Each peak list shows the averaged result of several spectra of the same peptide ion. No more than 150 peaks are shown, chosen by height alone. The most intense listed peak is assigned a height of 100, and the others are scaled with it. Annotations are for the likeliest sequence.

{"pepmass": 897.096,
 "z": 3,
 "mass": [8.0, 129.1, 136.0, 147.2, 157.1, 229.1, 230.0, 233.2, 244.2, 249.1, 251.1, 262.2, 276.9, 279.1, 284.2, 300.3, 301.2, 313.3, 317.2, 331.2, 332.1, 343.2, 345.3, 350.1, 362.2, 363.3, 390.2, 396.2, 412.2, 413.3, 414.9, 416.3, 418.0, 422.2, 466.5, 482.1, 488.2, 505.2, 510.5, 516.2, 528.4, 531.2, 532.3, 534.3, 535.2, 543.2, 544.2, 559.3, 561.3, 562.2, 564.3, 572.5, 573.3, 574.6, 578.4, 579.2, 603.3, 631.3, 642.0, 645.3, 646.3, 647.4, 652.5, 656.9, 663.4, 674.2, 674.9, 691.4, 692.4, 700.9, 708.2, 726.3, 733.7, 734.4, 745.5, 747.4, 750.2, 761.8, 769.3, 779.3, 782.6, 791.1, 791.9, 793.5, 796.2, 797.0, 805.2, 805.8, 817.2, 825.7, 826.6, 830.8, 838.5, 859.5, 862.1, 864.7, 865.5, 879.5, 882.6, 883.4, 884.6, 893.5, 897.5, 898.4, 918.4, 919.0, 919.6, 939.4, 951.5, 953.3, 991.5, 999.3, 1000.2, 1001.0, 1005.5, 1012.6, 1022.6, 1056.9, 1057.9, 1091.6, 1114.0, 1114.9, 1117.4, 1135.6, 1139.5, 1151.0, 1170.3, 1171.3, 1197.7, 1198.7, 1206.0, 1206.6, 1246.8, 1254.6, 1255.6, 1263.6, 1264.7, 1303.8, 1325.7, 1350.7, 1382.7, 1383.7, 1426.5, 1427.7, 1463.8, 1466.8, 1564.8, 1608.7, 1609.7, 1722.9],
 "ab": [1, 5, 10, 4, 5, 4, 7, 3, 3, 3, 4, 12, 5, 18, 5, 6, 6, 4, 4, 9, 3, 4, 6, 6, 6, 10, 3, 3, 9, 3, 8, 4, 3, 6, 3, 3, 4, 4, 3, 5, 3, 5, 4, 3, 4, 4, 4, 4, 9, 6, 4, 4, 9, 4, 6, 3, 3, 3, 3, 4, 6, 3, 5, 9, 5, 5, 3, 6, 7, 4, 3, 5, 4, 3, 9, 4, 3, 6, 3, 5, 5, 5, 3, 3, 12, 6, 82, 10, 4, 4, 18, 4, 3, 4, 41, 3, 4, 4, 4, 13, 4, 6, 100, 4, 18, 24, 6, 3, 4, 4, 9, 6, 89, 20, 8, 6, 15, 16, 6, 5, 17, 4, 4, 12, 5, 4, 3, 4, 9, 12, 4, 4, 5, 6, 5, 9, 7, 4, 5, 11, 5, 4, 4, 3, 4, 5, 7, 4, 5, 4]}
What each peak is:
147.2,y1
262.2,y2
363.3,y3
573.3,y5
745.5,y7
1246.8,y11
1303.8,y12
652.5,y12(2+)
1466.8,y13
791.1,y14(2+)
826.6,y15(2+)
1722.9,y16
862.1,y16(2+)
918.4,y17(2+)
1000.2,y18(2+)
1056.9,y19(2+)
1114.0,y20(2+)
279.1,b2
350.1,b3
578.4,b5
691.4,b6
345.3,y3-H2O
561.3,b5-NH3
1091.6,b10-H2O
991.5,y18-H2O(2+) or y18-NH3(2+)
136.0,imm Y
Call: YDANNIYLAANYGETRN[Deamidated]ATPITN[Deamidated]K
Confidence in the match: firm, 99%
Chemical formula: C117H177N31O42 | Calculated mass: 2688.2667 Da | Protein: Outer membrane porin F (ompF, P02931) | Order taken from the database: Y1-D2, E14-N17, A18-T19, P20-I21

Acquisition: The specimen is from Escherichia coli. Fragmentation was done with HCD. Fragment m/z values are accurate only to about 0.5.